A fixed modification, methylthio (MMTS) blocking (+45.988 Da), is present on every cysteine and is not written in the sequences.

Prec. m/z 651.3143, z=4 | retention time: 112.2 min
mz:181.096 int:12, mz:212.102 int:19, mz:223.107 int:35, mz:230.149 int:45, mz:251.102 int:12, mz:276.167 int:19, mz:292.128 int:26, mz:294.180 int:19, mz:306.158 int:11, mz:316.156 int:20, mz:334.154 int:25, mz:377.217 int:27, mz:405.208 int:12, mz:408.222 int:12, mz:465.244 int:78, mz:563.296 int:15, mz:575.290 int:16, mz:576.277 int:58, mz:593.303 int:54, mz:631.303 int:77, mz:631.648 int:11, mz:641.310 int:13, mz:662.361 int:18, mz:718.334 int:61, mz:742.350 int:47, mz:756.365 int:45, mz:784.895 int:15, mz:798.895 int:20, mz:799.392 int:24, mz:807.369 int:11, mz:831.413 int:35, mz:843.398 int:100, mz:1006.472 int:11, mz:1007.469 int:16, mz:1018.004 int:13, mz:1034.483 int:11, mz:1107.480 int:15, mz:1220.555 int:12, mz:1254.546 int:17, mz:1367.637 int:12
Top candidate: TKFWVESEGPHANLYSYQGNFK
Certainty: 99%
Could also be: -
Mods: none; Formula: C121H168N30O35; Matched intensity: 61%; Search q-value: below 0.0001; Protein match: Phospholipid-transporting ATPase DNF2 (DNF2, Q12675); Position in protein: 510-531; Organism: Saccharomyces cerevisiae; Precursor neutral mass: 2601.228 Da
Interpreted peaks:
mz:181.096 int:12 "unassigned", mz:212.102 int:19 "unassigned", mz:223.107 int:35 "YS-CO internal", mz:230.149 int:45 "b2", mz:251.102 int:12 "YS internal", mz:276.167 int:19 "unassigned", mz:292.128 int:26 "YQ internal", mz:294.180 int:19 "y2", mz:306.158 int:11 "FW-CO internal", mz:316.156 int:20 "unassigned", mz:334.154 int:25 "FW internal", mz:377.217 int:27 "b3", mz:405.208 int:12 "unassigned", mz:408.222 int:12 "y3", mz:465.244 int:78 "y4", mz:563.296 int:15 "b4", mz:575.290 int:16 "unassigned", mz:576.277 int:58 "y5-NH3", mz:593.303 int:54 "y5", mz:631.303 int:77 "unassigned", mz:631.648 int:11 "unassigned", mz:641.310 int:13 "unassigned", mz:662.361 int:18 "b5", mz:718.334 int:61 "unassigned", mz:742.350 int:47 "b13^2+", mz:756.365 int:45 "y6", mz:784.895 int:15 "unassigned", mz:798.895 int:20 "b14^2+", mz:799.392 int:24 "b14^2+ M+1", mz:807.369 int:11 "unassigned", mz:831.413 int:35 "unassigned", mz:843.398 int:100 "y7", mz:1006.472 int:11 "unassigned", mz:1007.469 int:16 "unassigned", mz:1018.004 int:13 "unassigned", mz:1034.483 int:11 "unassigned", mz:1107.480 int:15 "unassigned", mz:1220.555 int:12 "unassigned", mz:1254.546 int:17 "unassigned", mz:1367.637 int:12 "unassigned"

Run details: The sample was prepared from Saccharomyces cerevisiae. The sample: material: whole cell lysate, affinity pulldown eluate; medium: YPD; time: mid-exponential phase. Proteins were proteolysed with trypsin. Mass spectrometer used: Q Exactive.